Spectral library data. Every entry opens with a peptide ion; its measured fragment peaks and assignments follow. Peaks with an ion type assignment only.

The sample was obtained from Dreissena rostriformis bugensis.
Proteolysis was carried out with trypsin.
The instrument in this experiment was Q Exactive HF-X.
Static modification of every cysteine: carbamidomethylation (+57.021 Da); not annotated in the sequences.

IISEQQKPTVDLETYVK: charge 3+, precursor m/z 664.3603
101.071,14 = imm(Q)
129.102,76 = y1-H2O
130.086,12 = y1-NH3
136.076,59 = imm(Y)
147.113,23 = y1
199.180,100 = a2
227.175,28 = b2
246.181,11 = y2
345.140,17 = int. SEQ
413.203,9 = int. PTVD
473.198,12 = int. SEQQ
510.292,14 = y4
611.329,7 = b11-H2O++
752.421,13 = y6
766.406,9 = y13-NH3++
867.456,11 = y7
882.949,36 = y15++
939.491,7 = y16++
1164.613,62 = y10
1292.704,7 = y11
1293.707,8 = y11 iso1
Confidence in the match: 0.99

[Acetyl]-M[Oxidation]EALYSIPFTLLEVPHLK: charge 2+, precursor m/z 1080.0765
136.076,1 = imm(Y)
190.053,16 = b1
201.088,2 = int. EA
235.119,9 = int. PH
255.097,1 = b2-CH4SO
260.197,2 = y2
314.171,4 = int. EAL
319.096,28 = b2
326.135,3 = b3-CH4SO
328.166,1 = int. PFT-H2O
346.176,4 = int. PFT
348.203,2 = int. PHL
362.138,3 = a3
372.122,2 = b3-H2O
390.133,100 = b3
397.255,3 = y3
439.216,2 = b4-CH4SO
459.261,3 = int. IPFT
475.223,1 = a4
476.297,2 = y4-H2O
485.204,2 = b4-H2O
494.309,43 = y4
503.217,54 = b4
572.345,3 = int. PFTLL
593.377,7 = y5
647.381,1 = y11++
666.279,7 = b5
701.386,8 = int. PFTLLE
704.414,1 = y6-H2O
722.421,3 = y6
735.299,4 = b6-H2O
753.314,2 = b6
835.510,3 = y7
948.587,2 = y8
1049.634,2 = y9
1275.735,1 = y11-H2O
1293.758,38 = y11
1406.840,3 = y12
1493.874,6 = y13
1656.939,3 = y14
Confidence in the match: 0.99

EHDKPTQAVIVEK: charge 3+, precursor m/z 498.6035
101.071,7 = imm(Q)
102.055,16 = a1
110.071,19 = imm(H)
129.102,100 = y1-H2O
130.086,29 = y1-NH3
147.113,38 = y1
249.098,21 = b2-H2O
258.145,25 = y2-H2O
267.109,10 = b2
276.157,19 = y2
284.197,6 = int. AVI
295.143,7 = b5-H2O++
364.124,13 = b3-H2O
375.225,14 = y3
445.211,12 = b8-H2O++
454.215,9 = b8++
488.308,15 = y4
492.223,7 = b4-H2O
492.598,7 = precursor-H2O+++
494.747,6 = b9-H2O++
495.243,6 = b9-NH3++
503.749,10 = b9++
587.376,12 = y5
658.412,12 = y6
889.414,9 = b8-H2O
984.569,6 = y9
988.477,6 = b9-H2O
Confidence in the match: 0.99

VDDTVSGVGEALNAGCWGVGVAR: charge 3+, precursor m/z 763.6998
102.055,11 = imm(E)
133.043,15 = imm(C(cam))
159.092,31 = imm(W)
175.119,20 = y1
215.103,13 = b2
246.156,19 = y2
258.109,12 = int. GEA
299.171,13 = int. ALN
330.129,12 = b3
402.245,42 = y4
413.166,23 = b4-H2O
431.176,15 = b4
558.337,67 = y6
656.290,16 = b7-H2O
674.304,13 = b7
744.417,56 = y7
773.370,17 = b8
799.397,16 = y16-H2O++
904.439,42 = y8
961.466,100 = y9
1012.454,15 = b11-H2O
1146.548,75 = y11
Confidence in the match: 0.99

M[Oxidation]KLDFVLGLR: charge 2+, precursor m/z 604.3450
120.081,22 = imm(F)
175.119,29 = y1
212.139,41 = b2-CH4SO
247.144,4 = int. FV
258.125,4 = b2-H2O
259.110,6 = b2-NH3
270.181,7 = int. VLG
276.138,30 = b2
325.223,12 = b3-CH4SO
328.198,5 = y3-NH3
345.224,18 = y3
371.209,4 = b3-H2O
376.185,4 = int. LDF
389.222,17 = b3
440.252,5 = b4-CH4SO
441.281,7 = y4-NH3
458.307,21 = y4
504.251,6 = b4
530.829,9 = y9++
557.377,17 = y5
572.348,10 = precursor-CH4SO++
704.443,57 = y6
819.471,100 = y7
932.555,100 = y8
1060.648,8 = y9
Confidence in the match: 0.99

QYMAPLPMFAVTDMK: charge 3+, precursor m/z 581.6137
101.071,18 = a1
104.053,32 = imm(M)
120.081,97 = imm(F)
129.103,36 = y1-H2O
130.086,13 = y1-NH3
136.076,22 = imm(Y)
143.118,12 = int. AV-CO
147.113,36 = y1
171.112,12 = int. AV
183.149,78 = int. PL-CO
201.106,78 = int. PM-CO
201.124,15 = int. VT
211.144,35 = int. PL
219.113,13 = int. FA
229.100,56 = int. PM
260.142,11 = y2-H2O
264.136,22 = a2
274.119,12 = b2-H2O
278.153,81 = y2
292.130,36 = b2
316.152,17 = int. VTD
318.180,11 = int. FAV
350.151,16 = int. MFA
376.170,33 = int. PMF
393.180,25 = y3
405.158,16 = b3-H2O
406.144,57 = b3-NH3
423.169,40 = b3
447.207,40 = int. PMFA
476.198,58 = b4-H2O
546.275,19 = int. PMFAV
563.268,11 = a5
591.261,31 = b5
593.296,47 = y5
664.334,58 = y6
686.335,20 = b6-H2O
704.343,43 = b6
811.401,100 = y7
942.443,35 = y8
1039.496,40 = y9
Confidence in the match: 0.99